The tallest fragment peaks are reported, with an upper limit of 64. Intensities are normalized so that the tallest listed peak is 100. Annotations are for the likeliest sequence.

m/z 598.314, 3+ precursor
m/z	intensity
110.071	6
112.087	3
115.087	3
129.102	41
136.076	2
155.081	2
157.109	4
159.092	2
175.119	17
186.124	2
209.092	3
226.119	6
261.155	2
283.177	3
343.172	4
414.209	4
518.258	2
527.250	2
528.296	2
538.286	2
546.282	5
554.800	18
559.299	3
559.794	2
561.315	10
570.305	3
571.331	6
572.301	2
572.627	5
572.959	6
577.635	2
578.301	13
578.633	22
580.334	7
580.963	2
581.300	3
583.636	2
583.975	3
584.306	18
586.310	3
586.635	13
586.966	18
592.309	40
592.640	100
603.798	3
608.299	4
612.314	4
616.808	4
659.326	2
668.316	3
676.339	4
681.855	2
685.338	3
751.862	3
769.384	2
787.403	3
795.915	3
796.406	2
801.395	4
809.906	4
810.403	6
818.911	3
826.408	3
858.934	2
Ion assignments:
112.087 R-NH3 immonium
136.076 Y immonium
157.109 y1-H2O
159.092 W immonium
175.119 y1
343.172 b6^2
414.209 b4
546.282 y8-NH3^2
554.800 y8^2
559.299 b9^2
561.315 y4
570.305 b5
592.309 p-H2O^3
592.640 p-NH3^3
603.798 y9-NH3^2
608.299 b10-NH3^2
612.314 y9^2
616.808 b10^2
668.316 b6-NH3
676.339 y5
681.855 y10-NH3^2
685.338 b6
751.862 b12-NH3^2
801.395 b13-NH3^2
809.906 b13^2
810.403 y13-NH3^2
818.911 y13^2
Best hit: RGAERDLYRDTWVR, 99%
Modifications: none
Molecular formula: C77H121N27O23
Calculated monoisotopic mass: 1791.9129 Da
Explained intensity: 54%
Cleavages seen: 7 of 13
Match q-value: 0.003
Protein's organism: Homo sapiens
Neutral mass: 1791.920 Da
Order taken from the database: G2-E4, L7-R9, T11-V13

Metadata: Organism(s): Homo sapiens. Sample details: strain: BT245; material: cells; genotype: H3K27M mutant (parental); health: diffuse midline glioma, H3K27-altered; treatment: untreated; medium: tumour stem medium; extract: HLA class I immunoprecipitation (W6/32). Take into account that no protease digestion was applied to these peptides. Instrument used: Orbitrap Exploris 480. Fragmentation used: HCD.